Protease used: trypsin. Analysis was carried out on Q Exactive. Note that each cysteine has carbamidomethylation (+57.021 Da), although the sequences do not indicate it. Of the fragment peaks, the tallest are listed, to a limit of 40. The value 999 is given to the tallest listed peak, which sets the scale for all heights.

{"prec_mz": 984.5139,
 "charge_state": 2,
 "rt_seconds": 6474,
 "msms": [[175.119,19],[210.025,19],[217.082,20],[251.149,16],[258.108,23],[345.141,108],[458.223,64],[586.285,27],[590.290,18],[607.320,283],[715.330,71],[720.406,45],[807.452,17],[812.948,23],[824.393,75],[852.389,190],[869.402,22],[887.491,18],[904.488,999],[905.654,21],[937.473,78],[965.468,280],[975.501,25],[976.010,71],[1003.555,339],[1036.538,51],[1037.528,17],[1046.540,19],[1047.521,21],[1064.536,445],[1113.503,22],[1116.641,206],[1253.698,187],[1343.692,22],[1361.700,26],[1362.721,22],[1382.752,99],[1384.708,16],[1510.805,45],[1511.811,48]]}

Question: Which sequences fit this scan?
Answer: SEQLQEHLVPSIPTFSR
Certainty: 0.99

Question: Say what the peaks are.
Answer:
  175.119 y1
  607.320 y5
  720.406 y6
  904.488 y8
  1003.555 y9
  1116.641 y10
  1253.698 y11
  1382.752 y12
  1510.805 y13
  217.082 b2
  345.141 b3
  458.223 b4
  586.285 b5
  715.330 b6
  852.389 b7
  965.468 b8
  1064.536 b9
  1361.700 b12
  590.290 y5-NH3
  1046.540 b9-H2O
  1047.521 b9-NH3
  1343.692 b12-H2O
  824.393 a7
  937.473 a8
  1036.538 a9
  975.501 precursor-H2O(2+)
  976.010 precursor-NH3(2+)
  251.149 int HL
  258.108 int EQ
  1511.811 y13 13C